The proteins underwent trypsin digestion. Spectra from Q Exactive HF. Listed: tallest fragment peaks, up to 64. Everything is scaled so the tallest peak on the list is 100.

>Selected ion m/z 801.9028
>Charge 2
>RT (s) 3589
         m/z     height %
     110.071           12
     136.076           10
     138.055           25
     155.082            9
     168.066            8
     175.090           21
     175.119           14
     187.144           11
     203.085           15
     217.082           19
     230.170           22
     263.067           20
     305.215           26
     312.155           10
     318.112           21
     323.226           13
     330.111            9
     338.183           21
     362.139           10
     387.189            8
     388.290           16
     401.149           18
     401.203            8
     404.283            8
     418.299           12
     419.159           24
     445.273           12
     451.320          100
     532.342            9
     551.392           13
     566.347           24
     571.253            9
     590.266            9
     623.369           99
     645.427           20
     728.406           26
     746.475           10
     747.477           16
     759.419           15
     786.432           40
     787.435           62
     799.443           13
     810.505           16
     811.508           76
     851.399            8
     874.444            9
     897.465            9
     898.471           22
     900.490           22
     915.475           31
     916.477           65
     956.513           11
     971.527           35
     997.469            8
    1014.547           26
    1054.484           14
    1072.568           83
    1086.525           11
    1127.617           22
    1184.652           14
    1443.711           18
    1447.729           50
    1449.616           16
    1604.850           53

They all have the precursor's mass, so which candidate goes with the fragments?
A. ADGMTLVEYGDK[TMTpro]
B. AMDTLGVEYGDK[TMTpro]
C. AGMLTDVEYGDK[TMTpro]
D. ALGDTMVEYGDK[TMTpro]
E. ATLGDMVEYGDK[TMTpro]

Candidate B. Matching the b and y ions to the spectrum gives 7 for A, 10 for B, 6 for C, 6 for D and 6 for E.

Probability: 99%
Fragment matches: Imm-Y (136.08); a2 (175.09); b2 (203.09); intact tag (305.22); b3 (318.11); internal-DTLG (387.19); b4-18 (401.15); b4 (419.16); y1 (451.32); y2 (566.35); b6-18 (571.25); y3 (623.37); y4 (786.43); y5-18 (897.47); y5 (915.48); y6 (1014.55); y8 (1184.65)